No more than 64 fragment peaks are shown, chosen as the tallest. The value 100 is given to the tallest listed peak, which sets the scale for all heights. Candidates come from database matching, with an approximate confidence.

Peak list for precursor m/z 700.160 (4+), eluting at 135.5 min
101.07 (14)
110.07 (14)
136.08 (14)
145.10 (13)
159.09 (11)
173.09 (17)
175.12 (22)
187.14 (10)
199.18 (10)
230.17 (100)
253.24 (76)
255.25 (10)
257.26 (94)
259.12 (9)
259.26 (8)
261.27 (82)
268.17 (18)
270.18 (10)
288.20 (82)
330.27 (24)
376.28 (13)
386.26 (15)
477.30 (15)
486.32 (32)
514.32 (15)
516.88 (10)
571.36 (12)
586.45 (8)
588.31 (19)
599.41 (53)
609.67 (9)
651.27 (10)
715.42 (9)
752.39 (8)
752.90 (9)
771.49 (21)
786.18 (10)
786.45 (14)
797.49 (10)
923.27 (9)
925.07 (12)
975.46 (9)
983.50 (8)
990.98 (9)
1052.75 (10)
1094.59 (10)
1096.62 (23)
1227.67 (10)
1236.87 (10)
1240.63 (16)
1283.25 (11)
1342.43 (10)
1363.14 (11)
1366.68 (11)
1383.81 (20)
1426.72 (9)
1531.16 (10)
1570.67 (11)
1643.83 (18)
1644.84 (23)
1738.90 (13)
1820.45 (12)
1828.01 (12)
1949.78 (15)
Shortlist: {"ATLQK(tmt)ILSSNEPLLK(tmt)DNADLR": 0.90}
Modifications: a TMT 6/10/11-plex tag on K5 and a TMT 6/10/11-plex tag on K15
Calculated monoisotopic mass: 2796.6115 Da
Intensity explained: 26%
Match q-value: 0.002
Protein: Fumarylacetoacetase (MGAL_10B012253, A0A8B6HBA9)
Species: Mytilus galloprovincialis
Stretches of unproven order: A1-T2, L3-K5, I6-E11, P12-D16, N17-D19
Labelled peaks: 101.07 (imm Q); 145.10 (a2+); 173.09 (b2+); 175.12 (y1+); 230.17 (cleaved tag); 268.17 (b3-H2O+); 288.20 (y2+); 588.31 (y5+); 771.49 (b5+); 1383.81 (y10+)

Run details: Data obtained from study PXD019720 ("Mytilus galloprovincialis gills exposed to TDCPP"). The sample material stems from Mytilus galloprovincialis. Conditions of this sample: run type: fraction series; material: gills; mixed conditions: control, solvent control (acetone) and TDCPP 10 µg/L at 7 and 28 days; extract: high pH reversed-phase peptide fraction; fraction: fraction 5. Peptides were generated by digestion with trypsin. Mass spectrometer: LTQ Orbitrap Elite.